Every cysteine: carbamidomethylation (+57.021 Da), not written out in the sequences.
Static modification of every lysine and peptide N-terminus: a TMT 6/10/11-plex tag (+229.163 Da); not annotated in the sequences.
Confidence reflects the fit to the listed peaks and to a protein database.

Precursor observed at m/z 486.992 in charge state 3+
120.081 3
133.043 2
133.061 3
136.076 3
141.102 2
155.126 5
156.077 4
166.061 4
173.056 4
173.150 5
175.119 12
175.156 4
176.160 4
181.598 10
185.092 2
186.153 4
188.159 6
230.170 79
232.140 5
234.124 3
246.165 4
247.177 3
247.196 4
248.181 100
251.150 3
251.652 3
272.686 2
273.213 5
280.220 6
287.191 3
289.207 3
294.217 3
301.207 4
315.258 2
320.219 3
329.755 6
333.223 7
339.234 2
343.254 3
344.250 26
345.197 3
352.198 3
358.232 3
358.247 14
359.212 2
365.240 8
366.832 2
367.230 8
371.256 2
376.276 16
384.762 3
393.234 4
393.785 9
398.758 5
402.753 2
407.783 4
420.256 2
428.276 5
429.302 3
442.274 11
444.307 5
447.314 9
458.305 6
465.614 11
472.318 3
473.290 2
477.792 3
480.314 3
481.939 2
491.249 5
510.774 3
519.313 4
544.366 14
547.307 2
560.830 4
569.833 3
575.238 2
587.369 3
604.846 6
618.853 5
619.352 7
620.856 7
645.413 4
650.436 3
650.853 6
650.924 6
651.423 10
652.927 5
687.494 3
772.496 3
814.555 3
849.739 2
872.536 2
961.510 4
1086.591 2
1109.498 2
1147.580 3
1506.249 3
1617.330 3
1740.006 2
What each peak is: {"y1 +K": 376.28, "y2 +A": 447.31, "y3 +P": 544.37, "y3²⁺": 272.69, "y4 +T": 645.41, "y7 +GAV": 872.54, "b1²⁺ +K": 294.22, "b3²⁺ +GA": 358.25, "b4 +V": 814.56, "b4²⁺": 407.78, "b5²⁺ +T": 458.31, "y2-H2O": 429.30, "a3": 687.49, "whole tag": 230.17}
Putative peptide: KGAVTPAK (confidence 0.90)
Calculated monoisotopic mass: 1457.9538 Da | Explained intensity: 25% | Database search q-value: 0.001 | Protein's organism: Rattus norvegicus | Neutral mass: 1457.954 Da

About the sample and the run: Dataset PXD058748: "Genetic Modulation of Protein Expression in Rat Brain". The specimen is from Rattus norvegicus. The sample: material: whole brain. Protease used: trypsin. Data were collected with HCD fragmentation on Orbitrap Fusion.